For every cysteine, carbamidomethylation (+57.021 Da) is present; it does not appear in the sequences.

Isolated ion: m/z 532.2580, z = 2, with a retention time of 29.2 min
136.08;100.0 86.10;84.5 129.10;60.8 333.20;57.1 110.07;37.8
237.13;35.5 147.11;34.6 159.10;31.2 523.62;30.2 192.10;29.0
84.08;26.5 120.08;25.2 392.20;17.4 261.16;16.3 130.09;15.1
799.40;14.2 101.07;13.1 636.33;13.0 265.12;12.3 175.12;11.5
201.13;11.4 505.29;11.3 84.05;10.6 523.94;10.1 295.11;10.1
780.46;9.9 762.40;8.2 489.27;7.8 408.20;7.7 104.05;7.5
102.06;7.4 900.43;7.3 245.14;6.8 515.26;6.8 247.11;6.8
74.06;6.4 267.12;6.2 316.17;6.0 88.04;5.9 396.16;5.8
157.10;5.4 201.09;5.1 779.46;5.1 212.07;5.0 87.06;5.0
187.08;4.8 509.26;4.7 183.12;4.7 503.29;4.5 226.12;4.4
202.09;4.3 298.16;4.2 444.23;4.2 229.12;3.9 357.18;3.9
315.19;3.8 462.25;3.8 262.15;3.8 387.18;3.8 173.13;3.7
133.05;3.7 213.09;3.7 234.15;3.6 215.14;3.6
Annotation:
y1 +K: 147.11
y2 +N: 261.16
y3 +M: 392.20
y4 +I: 505.29
y5 +M: 636.33
y6 +Y: 799.40
y7 +T: 900.43
b2 +YT: 265.12
y1-H2O: 129.10
y1-NH3: 130.09
b2-H2O: 247.11
a2: 237.13
int. MI: 245.14
int. YM-CO: 267.12
int. YM: 295.11
int. YMI: 408.20
immonium T: 74.06
immonium K-NH3: 84.08
immonium L/I: 86.10
immonium N: 87.06
immonium M: 104.05
immonium Y: 136.08
Match: YTYMIMNK
Confidence: 0.99
Not ruled out: none found
Share of listed intensity explained: 54%
Protein: Complement C3 (C3, Q2UVX4)
Location: 488-495
Species: Bos taurus
Observed mass: 1062.501 Da

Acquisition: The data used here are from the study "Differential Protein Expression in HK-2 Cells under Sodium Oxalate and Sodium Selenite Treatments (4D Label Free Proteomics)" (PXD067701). The sample material stems from Homo sapiens. Proteins were proteolysed with trypsin. Fragmentation was carried out by HCD, with Q Exactive as the instrument.